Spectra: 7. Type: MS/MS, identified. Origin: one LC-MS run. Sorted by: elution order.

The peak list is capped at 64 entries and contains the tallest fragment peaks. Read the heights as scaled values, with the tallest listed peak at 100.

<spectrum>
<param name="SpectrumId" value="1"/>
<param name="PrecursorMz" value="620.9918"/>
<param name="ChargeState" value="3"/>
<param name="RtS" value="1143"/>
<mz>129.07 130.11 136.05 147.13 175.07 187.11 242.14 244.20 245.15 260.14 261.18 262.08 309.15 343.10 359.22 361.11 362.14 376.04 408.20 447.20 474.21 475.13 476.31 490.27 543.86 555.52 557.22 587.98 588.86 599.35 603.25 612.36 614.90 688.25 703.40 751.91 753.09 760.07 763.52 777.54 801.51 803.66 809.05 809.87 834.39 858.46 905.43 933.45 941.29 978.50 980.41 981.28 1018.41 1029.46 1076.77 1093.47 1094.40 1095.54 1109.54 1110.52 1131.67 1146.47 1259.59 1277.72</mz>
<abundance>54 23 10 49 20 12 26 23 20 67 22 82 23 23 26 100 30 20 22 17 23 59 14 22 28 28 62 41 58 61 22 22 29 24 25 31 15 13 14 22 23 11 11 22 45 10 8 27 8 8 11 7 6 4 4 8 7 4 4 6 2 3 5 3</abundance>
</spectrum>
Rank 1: TGTLTEDGLDVM(+15.99)GVVPLK - 0.95
Formula: C80H137N19O29S; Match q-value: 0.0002
Interpreted peaks:
- 147.13: y1
- 555.52: y5
- 612.36: y6
- 858.46: y8
- 543.86: y10^2+
- 474.21: b5
- 603.25: b6
- 703.40: b14^2+
- 129.07: y1-18
- 242.14: b3-18 or y2-18
- 260.14: y2 or b3
- 801.51: y15^2+ or b16^2+

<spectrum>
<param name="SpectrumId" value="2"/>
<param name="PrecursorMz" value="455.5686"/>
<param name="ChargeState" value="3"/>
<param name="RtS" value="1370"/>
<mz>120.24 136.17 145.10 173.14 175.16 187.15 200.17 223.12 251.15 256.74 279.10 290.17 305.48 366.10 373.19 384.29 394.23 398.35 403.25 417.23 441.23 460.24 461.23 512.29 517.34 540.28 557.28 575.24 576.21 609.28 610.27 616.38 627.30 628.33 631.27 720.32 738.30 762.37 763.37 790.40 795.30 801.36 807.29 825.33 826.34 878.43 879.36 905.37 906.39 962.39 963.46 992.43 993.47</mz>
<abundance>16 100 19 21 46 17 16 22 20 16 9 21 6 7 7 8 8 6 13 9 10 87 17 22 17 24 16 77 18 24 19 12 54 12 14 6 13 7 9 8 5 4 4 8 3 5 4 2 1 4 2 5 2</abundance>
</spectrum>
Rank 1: NLRGVSYDGLDR - 0.99
Formula: C57H93N19O20; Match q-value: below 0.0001
Interpreted peaks:
- 175.16: y1
- 290.17: y2
- 403.25: y3
- 460.24: y4
- 575.24: y5
- 738.30: y6
- 825.33: y7
- 384.29: b3
- 441.23: b4
- 540.28: b5
- 627.30: b6
- 790.40: b7
- 905.37: b8
- 962.39: b9
- 557.28: y5-18
- 720.32: y6-18
- 807.29: y7-18
- 200.17: a2
- 512.29: a5
- 136.17: imm(Y)
- 461.23: y4 13C
- 576.21: y5 13C
- 628.33: b6 13C
- 826.34: y7 13C

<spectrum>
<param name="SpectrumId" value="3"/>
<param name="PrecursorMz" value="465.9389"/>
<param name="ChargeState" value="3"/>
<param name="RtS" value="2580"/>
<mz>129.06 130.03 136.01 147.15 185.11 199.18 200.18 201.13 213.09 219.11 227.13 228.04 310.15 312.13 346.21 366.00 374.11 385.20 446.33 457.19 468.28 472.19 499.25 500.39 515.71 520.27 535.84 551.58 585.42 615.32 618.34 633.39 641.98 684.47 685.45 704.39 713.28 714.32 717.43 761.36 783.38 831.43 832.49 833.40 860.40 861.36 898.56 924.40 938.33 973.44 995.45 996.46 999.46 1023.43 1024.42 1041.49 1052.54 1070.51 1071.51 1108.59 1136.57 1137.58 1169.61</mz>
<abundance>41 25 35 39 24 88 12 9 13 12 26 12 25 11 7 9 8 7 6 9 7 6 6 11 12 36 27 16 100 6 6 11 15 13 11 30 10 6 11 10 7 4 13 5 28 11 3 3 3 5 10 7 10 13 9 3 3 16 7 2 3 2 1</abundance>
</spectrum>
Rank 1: LIVATDRGIFYK - 0.99
Formula: C66H106N16O17; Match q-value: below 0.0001
Interpreted peaks:
- 147.15: y1
- 310.15: y2
- 457.19: y3
- 783.38: y6
- 898.56: y7
- 999.46: y8
- 500.39: y8^2+
- 1070.51: y9
- 535.84: y9^2+
- 1169.61: y10
- 585.42: y10^2+
- 641.98: y11^2+
- 227.13: b2
- 385.20: b7^2+
- 129.06: y1-18
- 1052.54: y9-18
- 199.18: a2
- 136.01: imm(Y)
- 1071.51: y9 13C

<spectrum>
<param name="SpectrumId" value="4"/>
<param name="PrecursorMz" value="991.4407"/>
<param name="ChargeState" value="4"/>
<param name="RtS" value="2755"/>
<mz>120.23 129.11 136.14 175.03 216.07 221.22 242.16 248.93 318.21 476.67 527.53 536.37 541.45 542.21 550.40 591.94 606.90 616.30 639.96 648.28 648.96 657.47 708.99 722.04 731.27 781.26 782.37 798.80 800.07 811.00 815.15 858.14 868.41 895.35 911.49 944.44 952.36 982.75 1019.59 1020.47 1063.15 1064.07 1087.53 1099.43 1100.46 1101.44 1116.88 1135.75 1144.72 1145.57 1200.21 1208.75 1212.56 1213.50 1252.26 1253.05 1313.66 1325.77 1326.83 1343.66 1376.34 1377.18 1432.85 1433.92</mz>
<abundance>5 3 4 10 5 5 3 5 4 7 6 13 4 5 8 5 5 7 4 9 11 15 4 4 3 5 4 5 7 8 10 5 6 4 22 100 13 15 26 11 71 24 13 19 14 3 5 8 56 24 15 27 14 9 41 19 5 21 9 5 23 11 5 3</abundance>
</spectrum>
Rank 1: IQGHSEENGFITFSQYSSESDTTADYTTEKYRDR - 0.90
Formula: C169H248N46O65; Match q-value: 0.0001
Interpreted peaks:
- 175.03: y1
- 616.30: y9^2+
- 911.49: y15^2+
- 1019.59: y17^2+
- 1063.15: y18^2+
- 1144.72: y19^2+
- 1208.75: y20^2+
- 1252.26: y21^2+
- 1325.77: y22^2+
- 1376.34: y23^2+
- 1432.85: y24^2+
- 242.16: b2
- 781.26: b7
- 895.35: b8
- 952.36: b9
- 476.67: b9^2+
- 1099.43: b10
- 550.40: b10^2+
- 1212.56: b11
- 606.90: b11^2+
- 1313.66: b12
- 657.47: b12^2+
- 120.23: imm(F)
- 136.14: imm(Y)
- 1100.46: b10 13C
- 1213.50: b11 13C

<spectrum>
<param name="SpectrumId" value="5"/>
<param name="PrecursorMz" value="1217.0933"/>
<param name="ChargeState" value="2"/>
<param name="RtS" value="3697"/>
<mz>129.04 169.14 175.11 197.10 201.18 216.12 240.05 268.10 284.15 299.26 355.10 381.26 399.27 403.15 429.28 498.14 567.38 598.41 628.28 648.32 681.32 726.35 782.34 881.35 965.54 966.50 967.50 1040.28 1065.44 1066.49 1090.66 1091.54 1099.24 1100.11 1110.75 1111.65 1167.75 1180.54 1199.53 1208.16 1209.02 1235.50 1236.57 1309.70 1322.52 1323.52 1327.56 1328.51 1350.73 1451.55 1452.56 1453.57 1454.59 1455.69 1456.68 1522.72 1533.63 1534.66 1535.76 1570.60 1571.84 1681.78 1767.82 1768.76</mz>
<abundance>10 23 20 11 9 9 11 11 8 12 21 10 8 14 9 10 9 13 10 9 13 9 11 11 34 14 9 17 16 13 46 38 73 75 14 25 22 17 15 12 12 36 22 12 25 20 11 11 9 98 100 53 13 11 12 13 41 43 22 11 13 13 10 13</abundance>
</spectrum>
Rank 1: VPASPTLSSAAESPEGASLYDEVR - 0.99
Formula: C104H165N27O40; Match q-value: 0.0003
Interpreted peaks:
- 175.11: y1
- 403.15: y3
- 681.32: y5
- 881.35: y7
- 1235.50: y11
- 1322.52: y12
- 1451.55: y13
- 726.35: y13^2+
- 1522.72: y14
- 1767.82: y17
- 1167.75: y23^2+
- 197.10: b2
- 268.10: b3
- 355.10: b4
- 648.32: b7-18
- 1180.54: b13-18
- 1534.66: b17-18
- 169.14: a2
- 240.05: a3
- 1208.16: prec-18^2+
- 1236.57: y11 13C
- 1323.52: y12 13C
- 1452.56: y13 13C
- 1535.76: b17-18 13C
- 1768.76: y17 13C

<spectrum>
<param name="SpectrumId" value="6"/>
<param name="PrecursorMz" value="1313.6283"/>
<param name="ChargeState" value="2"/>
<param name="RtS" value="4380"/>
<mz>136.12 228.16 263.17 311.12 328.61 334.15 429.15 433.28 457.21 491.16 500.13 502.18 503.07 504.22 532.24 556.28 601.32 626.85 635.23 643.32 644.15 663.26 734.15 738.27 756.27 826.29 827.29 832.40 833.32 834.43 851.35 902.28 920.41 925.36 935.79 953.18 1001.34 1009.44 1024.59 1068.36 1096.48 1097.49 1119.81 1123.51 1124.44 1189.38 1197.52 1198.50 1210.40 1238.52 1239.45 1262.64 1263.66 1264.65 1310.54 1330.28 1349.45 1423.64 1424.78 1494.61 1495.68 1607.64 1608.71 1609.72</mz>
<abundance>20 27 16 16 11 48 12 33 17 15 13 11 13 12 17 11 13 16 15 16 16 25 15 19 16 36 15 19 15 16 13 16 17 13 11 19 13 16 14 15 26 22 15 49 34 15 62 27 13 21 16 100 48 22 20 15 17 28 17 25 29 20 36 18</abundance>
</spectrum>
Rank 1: AVYVVDDASVLGAQDPTVYGDSAGEK - 0.99
Formula: C114H176N28O43; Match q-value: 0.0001
Interpreted peaks:
- 491.16: y5
- 663.26: y7
- 826.29: y8
- 925.36: y9
- 1123.51: y11
- 1238.52: y12
- 1494.61: y15
- 1607.64: y16
- 334.15: b3
- 433.28: b4
- 532.24: b5
- 920.41: b9
- 1009.44: y10-17
- 136.12: imm(Y)
- 827.29: y8 13C
- 1124.44: y11 13C
- 1239.45: y12 13C
- 1495.68: y15 13C

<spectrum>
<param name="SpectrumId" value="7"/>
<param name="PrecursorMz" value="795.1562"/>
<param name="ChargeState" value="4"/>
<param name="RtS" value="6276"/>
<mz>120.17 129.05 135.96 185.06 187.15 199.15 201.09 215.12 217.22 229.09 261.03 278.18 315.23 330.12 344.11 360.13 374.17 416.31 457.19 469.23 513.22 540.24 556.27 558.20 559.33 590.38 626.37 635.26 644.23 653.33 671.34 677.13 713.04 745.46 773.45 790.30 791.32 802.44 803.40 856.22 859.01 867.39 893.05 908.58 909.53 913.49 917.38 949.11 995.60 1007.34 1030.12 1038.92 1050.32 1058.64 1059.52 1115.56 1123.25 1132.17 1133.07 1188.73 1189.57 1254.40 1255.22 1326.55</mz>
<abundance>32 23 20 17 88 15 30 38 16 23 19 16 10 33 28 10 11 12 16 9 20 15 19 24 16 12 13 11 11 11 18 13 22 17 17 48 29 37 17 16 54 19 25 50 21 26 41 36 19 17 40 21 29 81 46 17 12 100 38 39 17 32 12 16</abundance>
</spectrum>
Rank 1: TLDLDIMLFGNEVINTERLTVPHYDMK - 0.99
Formula: C141H225N35O44S2; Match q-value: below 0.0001
Interpreted peaks:
- 278.18: y2
- 556.27: y4
- 790.30: y6
- 745.46: y12^2+
- 859.01: y14^2+
- 908.58: y15^2+
- 1030.12: y17^2+
- 1058.64: y18^2+
- 1132.17: y19^2+
- 1188.73: y20^2+
- 1254.40: y21^2+
- 215.12: b2
- 330.12: b3
- 558.20: b5
- 671.34: b6
- 129.05: y1-18
- 540.24: b5-18
- 653.33: b6-18
- 187.15: a2
- 802.44: y13^2+ or b7
- 120.17: imm(F)
- 135.96: imm(Y)
- 791.32: y6 13C

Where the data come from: Protease for the digest: trypsin. The mass spectrometer used was Orbitrap Fusion, with HCD as the fragmentation method. Fragments were measured at unit resolution, so match them within 0.5 m/z.